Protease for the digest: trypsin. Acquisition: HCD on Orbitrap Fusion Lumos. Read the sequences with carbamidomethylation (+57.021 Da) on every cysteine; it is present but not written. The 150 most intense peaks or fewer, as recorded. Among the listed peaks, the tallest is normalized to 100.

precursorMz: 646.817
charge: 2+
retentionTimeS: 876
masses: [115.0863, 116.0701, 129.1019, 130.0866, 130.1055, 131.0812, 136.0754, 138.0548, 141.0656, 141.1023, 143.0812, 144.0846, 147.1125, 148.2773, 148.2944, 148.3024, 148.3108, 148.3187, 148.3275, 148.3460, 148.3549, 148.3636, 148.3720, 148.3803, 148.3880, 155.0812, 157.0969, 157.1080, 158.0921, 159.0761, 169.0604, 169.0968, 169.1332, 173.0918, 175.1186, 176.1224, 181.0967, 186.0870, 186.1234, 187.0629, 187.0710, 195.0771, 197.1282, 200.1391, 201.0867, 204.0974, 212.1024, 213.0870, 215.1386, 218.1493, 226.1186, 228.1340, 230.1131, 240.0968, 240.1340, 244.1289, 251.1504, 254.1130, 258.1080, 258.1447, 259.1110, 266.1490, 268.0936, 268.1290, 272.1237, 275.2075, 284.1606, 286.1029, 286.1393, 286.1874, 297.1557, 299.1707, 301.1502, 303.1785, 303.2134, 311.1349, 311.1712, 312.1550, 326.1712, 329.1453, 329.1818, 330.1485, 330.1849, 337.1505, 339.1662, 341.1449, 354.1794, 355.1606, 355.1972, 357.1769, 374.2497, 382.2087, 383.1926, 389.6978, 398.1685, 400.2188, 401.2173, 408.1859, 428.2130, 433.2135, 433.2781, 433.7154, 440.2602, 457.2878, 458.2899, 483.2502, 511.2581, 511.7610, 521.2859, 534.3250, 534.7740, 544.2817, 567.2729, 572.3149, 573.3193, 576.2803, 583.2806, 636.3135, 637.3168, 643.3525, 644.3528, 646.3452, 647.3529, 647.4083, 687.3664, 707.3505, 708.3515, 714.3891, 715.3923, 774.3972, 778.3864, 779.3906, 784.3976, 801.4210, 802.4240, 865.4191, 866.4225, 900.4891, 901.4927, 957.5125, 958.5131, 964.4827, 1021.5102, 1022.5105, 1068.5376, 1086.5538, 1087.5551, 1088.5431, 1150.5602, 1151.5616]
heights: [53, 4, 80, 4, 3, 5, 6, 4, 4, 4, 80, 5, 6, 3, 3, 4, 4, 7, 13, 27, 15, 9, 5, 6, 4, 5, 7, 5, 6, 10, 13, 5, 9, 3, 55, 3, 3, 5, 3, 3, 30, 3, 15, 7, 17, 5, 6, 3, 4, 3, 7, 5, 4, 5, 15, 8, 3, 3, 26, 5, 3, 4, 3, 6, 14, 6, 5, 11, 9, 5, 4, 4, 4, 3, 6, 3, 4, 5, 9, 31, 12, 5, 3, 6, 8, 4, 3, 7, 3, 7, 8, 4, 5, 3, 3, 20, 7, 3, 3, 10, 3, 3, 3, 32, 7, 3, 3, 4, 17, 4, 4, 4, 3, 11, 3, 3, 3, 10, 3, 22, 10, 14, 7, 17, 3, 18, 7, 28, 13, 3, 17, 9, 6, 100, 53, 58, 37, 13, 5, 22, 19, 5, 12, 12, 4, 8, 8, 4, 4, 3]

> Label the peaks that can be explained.
mz,ion
175.1186,y1
303.2134,y2
374.2497,y3
521.2859,y4
636.3135,y5
707.3505,y6
354.1794,y6^2+
778.3864,y7
389.6978,y7^2+
865.4191,y8
433.2135,y8^2+
964.4827,y9
1021.5102,y10
511.2581,y10^2+
1150.5602,y11
143.0812,b2
272.1237,b3
329.1453,b4
428.2130,b5
157.1080,y1-18
158.0921,y1-17
286.1874,y2-17
457.2878,y4-64
572.3149,y5-64
643.3525,y6-64
714.3891,y7-64
801.4210,y8-64
401.2173,y8-64^2+
900.4891,y9-64
957.5125,y10-64
1086.5538,y11-64
254.1130,b3-18
311.1349,b4-18
115.0863,a2
244.1289,a3
301.1502,a4
400.2188,a5
212.1024,int(SAA-18)
230.1131,int(SAA)
240.0968,int(AEG-18)
240.1340,int(VSA-18)
258.1080,int(AEG)
258.1447,int(VSA)
268.1290,int(EGV-18)
286.1393,int(EGV)
329.1818,int(VSAA)
357.1769,int(AEGV)
144.0846,b2 M+1
176.1224,y1 M+1
259.1110,int(AEG) M+1
330.1485,b4 M+1
330.1849,int(VSAA) M+1
433.7154,y8^2+ M+1
458.2899,y4-64 M+1
573.3193,y5-64 M+1
637.3168,y5 M+1
644.3528,y6-64 M+1
708.3515,y6 M+1
715.3923,y7-64 M+1
779.3906,y7 M+1
802.4240,y8-64 M+1
866.4225,y8 M+1
901.4927,y9-64 M+1
958.5131,y10-64 M+1
1022.5105,y10 M+1
1087.5551,y11-64 M+1
1151.5616,y11 M+1

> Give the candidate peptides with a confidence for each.
AAEGVSAADM[Oxidation]AKR (prob. 99%)